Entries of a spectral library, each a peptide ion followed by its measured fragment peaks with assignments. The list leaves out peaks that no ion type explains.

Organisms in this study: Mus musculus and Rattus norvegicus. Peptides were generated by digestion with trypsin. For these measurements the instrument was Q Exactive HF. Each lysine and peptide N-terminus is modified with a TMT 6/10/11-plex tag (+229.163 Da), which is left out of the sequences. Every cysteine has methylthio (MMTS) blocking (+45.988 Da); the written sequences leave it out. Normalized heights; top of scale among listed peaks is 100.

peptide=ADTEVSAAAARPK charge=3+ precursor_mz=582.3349
<pre>
1. [112.086,9] imm. R-NH3
2. [115.086,17] internal AA-CO
3. [143.081,10] internal AA
4. [159.075,6] internal SA
5. [230.112,7] internal SAA
6. [230.169,100] tag ion
7. [231.096,8] internal TE
8. [273.211,6] a_1
9. [301.206,12] b_1
10. [376.273,27] y_1
11. [416.232,40] b_2
12. [457.293,6] y_7²⁺
13. [473.326,51] y_2
14. [517.279,14] b_3
15. [550.339,3] y_9²⁺
16. [550.841,4] y_9²⁺ iso1
17. [576.660,7] p-NH3³⁺
18. [612.398,9] y_3-NH3
19. [618.327,9] a_4
20. [636.838,6] b_11²⁺
21. [646.321,38] b_4
22. [665.384,16] y_11²⁺
23. [665.884,17] y_11²⁺ iso1
24. [683.437,8] y_4-NH3
25. [722.900,10] y_12²⁺
26. [745.392,16] b_5
27. [771.500,5] y_5
28. [814.409,12] b_6-H2O
29. [832.420,9] b_6
30. [903.460,7] b_7
31. [974.495,7] b_8
32. [1000.610,5] y_8
</pre>
Confidence in the match: very high, 99%

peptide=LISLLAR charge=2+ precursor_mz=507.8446
<pre>
1. [112.086,9] imm. R-NH3
2. [157.133,13] internal LA-CO
3. [158.091,34] y_1-NH3
4. [173.128,19] internal IS-CO
5. [175.118,81] y_1
6. [183.112,4] internal IS-H2O
7. [185.127,8] internal LA
8. [199.179,10] internal LL-CO
9. [201.122,25] internal IS
10. [227.174,4] internal LL
11. [229.128,22] y_2-NH3
12. [230.169,100] tag ion
13. [246.155,12] y_2
14. [296.195,13] internal ISL-H2O
15. [314.205,9] internal ISL
16. [315.257,30] a_1
17. [342.212,15] y_3-NH3
18. [343.252,68] b_1
19. [359.239,2] y_3
20. [428.342,9] a_2
21. [456.336,35] b_2
22. [472.321,4] y_4
23. [498.837,5] p-H2O²⁺
24. [515.372,5] a_3
25. [525.357,19] b_3-H2O
26. [543.367,64] b_3
27. [559.353,11] y_5
28. [628.453,3] a_4
29. [638.442,8] b_4-H2O
30. [656.451,51] b_4
31. [672.437,25] y_6
32. [769.535,37] b_5
33. [840.571,13] b_6
</pre>
Confidence in the match: very high, 99%